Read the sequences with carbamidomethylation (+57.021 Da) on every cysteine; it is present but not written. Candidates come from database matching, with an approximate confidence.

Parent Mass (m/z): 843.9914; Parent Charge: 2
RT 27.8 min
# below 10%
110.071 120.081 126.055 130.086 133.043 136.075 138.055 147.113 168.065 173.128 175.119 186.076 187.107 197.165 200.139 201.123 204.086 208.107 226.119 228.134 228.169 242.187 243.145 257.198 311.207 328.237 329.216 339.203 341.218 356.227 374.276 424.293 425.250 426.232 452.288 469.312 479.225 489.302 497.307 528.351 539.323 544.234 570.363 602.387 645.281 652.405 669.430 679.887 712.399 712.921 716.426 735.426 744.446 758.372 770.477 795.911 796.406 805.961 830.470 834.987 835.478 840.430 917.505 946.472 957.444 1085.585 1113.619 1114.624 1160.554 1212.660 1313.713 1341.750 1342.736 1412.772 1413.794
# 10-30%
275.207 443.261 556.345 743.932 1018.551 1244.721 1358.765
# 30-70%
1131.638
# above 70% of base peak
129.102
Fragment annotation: y1 (147.11) | y2 (275.21) | y3 (374.28) | y4 (489.30) | y5 (602.39) | y6 (716.43) | y7 (830.47) | y8 (917.51) | y9 (1018.55) | y10 (1131.64) | y11 (1244.72) | y12 (1358.77) | y12(2+) (679.89) | y13(2+) (743.93) | b2 (201.12) | b3 (329.22) | b4 (443.26) | b5 (556.35) | b6 (669.43) | b7 (770.48) | b10 (1085.59) | b12 (1313.71) | b13 (1412.77) | y1-H2O (129.10) | y1-NH3 (130.09) | y2-H2O (257.20) | y10-H2O (1113.62) | b3-H2O (311.21) | b4-H2O (425.25) | b4-NH3 (426.23) | b5-NH3 (539.32) | b6-NH3 (652.41) | a2 (173.13) | a5 (528.35) | precursor-H2O(2+) (834.99) | precursor-NH3(2+) (835.48) | internal NI-CO (200.14) | internal NI (228.13) | internal VK (228.17) | internal LK (242.19) | internal KN (243.15) | internal NIL (341.22) | internal LKN (356.23) | internal LKNI (469.31) | y10-H2O+i (1114.62)
Putative IDs:
1) SLKNILTSNNIDVKK	confident, 99%
Intensity explained: 81%
Cleavages seen: 13 of 14
Taxon: Homo sapiens
Order not shown by the fragments: S1-L2

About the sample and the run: The sample under study is from Homo sapiens. Spectra were acquired by HCD fragmentation.